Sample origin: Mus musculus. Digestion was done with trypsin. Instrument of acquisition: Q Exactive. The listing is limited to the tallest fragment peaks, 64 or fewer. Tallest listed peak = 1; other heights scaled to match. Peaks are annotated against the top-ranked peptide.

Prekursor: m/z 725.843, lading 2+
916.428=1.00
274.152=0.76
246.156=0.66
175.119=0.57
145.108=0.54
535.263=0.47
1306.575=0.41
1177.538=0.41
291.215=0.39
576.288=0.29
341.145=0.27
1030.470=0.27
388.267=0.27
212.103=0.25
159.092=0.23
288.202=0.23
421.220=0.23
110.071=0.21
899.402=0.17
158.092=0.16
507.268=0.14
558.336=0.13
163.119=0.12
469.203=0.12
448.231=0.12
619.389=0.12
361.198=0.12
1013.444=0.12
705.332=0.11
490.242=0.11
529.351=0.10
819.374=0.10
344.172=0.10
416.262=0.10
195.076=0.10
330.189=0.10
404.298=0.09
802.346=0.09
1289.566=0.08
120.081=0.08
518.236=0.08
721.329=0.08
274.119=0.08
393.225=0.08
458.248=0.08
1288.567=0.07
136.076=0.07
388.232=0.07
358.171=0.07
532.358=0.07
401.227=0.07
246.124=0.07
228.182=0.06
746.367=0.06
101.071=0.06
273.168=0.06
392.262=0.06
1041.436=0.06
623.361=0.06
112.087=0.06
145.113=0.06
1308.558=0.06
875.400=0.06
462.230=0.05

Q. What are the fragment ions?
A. 101.07 -> Q immonium | 112.09 -> R-NH3 immonium | 120.08 -> F immonium | 145.11 -> intact tag | 158.09 -> y1-NH3 | 159.09 -> W immonium | 175.12 -> y1 | 212.10 -> int NP | 246.12 -> int SW-CO | 246.16 -> a1 | 274.12 -> int SW | 274.15 -> b1 | 341.15 -> int PNE | 344.17 -> y2-NH3 | 361.20 -> y2 | 393.23 -> a2 | 421.22 -> b2 | 448.23 -> y3 | 469.20 -> int PNEQ | 507.27 -> a3 | 518.24 -> b3-NH3 | 535.26 -> b3 | 576.29 -> y4 | 705.33 -> y5 | 802.35 -> y6-NH3 | 819.37 -> y6 | 875.40 -> b6 | 899.40 -> y7-NH3 | 916.43 -> y7 | 1013.44 -> y8-NH3 | 1030.47 -> y8 | 1177.54 -> y9

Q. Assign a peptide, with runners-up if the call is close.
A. [iTRAQ4plex]-EFNPNEQSWR
Assignment confidence: near certain